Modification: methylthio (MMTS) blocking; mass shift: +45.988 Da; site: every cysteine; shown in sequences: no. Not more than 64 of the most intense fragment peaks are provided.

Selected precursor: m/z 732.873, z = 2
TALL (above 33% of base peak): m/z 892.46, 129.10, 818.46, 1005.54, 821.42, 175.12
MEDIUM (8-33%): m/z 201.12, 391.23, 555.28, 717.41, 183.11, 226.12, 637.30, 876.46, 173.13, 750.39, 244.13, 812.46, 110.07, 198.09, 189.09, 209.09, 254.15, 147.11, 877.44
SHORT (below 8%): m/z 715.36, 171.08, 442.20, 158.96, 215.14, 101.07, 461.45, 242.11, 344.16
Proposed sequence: ESDKLAALYNNAR
Confidence: confident, 99%
Next best: none close
Mods: none
Molecular formula: C62H101N19O22
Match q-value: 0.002
Neutral mass: 1463.731 Da
Identified fragments: 892.46 = y8 | 1005.54 = y9 | 821.42 = y7 | 175.12 = y1 | 555.28 = b5-18 | 637.30 = y5 | 750.39 = y6 | 244.13 = internal-DK | 189.09 = a2 | 715.36 = b7 | 442.20 = b4-18

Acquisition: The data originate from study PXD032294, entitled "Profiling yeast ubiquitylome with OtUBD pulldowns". organism=Saccharomyces cerevisiae. Sample conditions: material: whole cell lysate, affinity pulldown eluate; medium: YPD; time: mid-exponential phase. Proteolysis: trypsin. MS/MS acquired on Q Exactive.